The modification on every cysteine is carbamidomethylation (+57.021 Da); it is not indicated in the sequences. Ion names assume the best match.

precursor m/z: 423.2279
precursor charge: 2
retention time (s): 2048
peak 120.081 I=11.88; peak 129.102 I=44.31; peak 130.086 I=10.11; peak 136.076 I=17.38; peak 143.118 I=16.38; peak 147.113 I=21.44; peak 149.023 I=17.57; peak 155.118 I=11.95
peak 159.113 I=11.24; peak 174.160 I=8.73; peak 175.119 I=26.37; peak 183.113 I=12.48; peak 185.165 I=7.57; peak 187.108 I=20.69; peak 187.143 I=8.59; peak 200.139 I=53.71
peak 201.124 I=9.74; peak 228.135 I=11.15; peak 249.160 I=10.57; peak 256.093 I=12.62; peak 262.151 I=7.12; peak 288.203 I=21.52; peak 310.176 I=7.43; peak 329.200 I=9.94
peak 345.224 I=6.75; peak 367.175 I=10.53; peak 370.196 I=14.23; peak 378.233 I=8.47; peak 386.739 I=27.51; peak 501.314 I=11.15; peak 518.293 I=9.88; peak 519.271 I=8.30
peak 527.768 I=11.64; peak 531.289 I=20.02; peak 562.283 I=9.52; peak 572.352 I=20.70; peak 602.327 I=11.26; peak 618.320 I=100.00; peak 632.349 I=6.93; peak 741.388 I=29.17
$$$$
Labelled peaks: y5+ 618.320, a2+ 200.139, y1+ 175.119, y2+ 288.203, y4+ 531.289, b2+ 228.135
Peptide: NLSNELR
Reliability: 90%
Molecular formula: C34H60N12O13 | Theoretical neutral mass: 844.4403 Da | Share of listed intensity explained: 33% | Protein's organism: Candida albicans | Residues whose order the peaks leave open: N1-L2, N4-E5

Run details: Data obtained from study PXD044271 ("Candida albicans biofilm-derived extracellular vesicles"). Biological source: Candida albicans. Sample details: strain: SC5314; material: biofilm-derived extracellular vesicles; medium: RPMI 1640 with HEPES; time: 48 h biofilm growth. Proteolytic enzyme: trypsin. Spectra from Q Exactive HF.